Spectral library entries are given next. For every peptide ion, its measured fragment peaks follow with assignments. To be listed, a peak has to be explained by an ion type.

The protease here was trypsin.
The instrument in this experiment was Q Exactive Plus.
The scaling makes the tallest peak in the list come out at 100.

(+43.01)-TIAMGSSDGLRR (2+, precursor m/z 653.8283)
145.060/8.0 = b1
175.119/62.6 = y1
240.134/74.9 = b2-H2O
258.144/46.4 = b2
329.182/100.0 = b3
460.224/8.7 = b4
484.303/9.6 = y4-NH3
489.743/24.1 = y9++
501.326/75.4 = y4
525.261/31.0 = y10++
581.803/21.6 = y11++
644.828/18.1 = prec-H2O++
645.319/95.9 = prec-NH3++
773.382/6.0 = y7-NH3
829.422/16.5 = y8-H2O
830.410/40.0 = y8-NH3
847.437/19.4 = y8
960.460/9.2 = y9-H2O
961.455/30.2 = y9-NH3
978.479/8.2 = y9
1031.507/6.6 = y10-H2O
1032.489/32.4 = y10-NH3
Certainty: probable, 90%

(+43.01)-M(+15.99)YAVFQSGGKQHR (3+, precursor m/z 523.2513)
120.081/44.9 = imm. F
136.076/14.7 = imm. Y
163.053/14.1 = a1
175.119/35.4 = y1
191.048/77.0 = b1
207.112/10.0 = internal-YA-CO
219.149/23.0 = internal-VF-CO
235.108/30.1 = internal-YA
247.143/12.4 = internal-VF
276.134/20.4 = internal-FQ
312.179/14.7 = y2
334.176/8.8 = internal-YAV
341.690/3.0 = y6++
354.111/12.8 = b2
375.204/4.6 = internal-VFQ
376.200/2.9 = y7-H2O++
385.206/20.2 = y7++
423.207/3.1 = y3-NH3
425.148/4.9 = b3
440.233/43.5 = y3
440.724/45.1 = y8-NH3++
449.237/10.9 = y8++
513.763/7.4 = y9-H2O++
563.794/4.8 = y10-NH3++
572.304/77.3 = y10++
607.824/28.9 = y11++
625.354/11.5 = y5
682.372/35.4 = y6
689.354/18.7 = y12++
689.858/19.0 = y12++ iso1
752.385/5.0 = y7-NH3
769.405/100.0 = y7
880.439/10.2 = y8-NH3
897.464/42.6 = y8
1044.522/22.7 = y9
1143.600/3.6 = y10
Certainty: probable, 90%